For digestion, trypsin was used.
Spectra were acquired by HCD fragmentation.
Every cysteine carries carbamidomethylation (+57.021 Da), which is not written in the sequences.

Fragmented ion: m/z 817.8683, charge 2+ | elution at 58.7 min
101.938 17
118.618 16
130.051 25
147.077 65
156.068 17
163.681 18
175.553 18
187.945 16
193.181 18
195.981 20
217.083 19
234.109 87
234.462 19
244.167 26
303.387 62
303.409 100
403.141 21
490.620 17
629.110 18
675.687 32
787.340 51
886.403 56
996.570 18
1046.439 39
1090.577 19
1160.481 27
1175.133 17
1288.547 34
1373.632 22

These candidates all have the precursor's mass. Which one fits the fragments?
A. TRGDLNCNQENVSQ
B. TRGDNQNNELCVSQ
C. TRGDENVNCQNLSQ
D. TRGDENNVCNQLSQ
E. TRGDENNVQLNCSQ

(D)
Matches (b and y ions) = 2 for A, 2 for B, 5 for C, 7 for D and 4 for E.

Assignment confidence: 99%
Assigned peaks: 130.05 y1-NH3, 147.08 y1, 217.08 y2-NH3, 234.11 y2, 403.14 internal CNQ, 787.34 b7, 886.40 b8, 1046.44 b9, 1160.48 b10, 1288.55 b11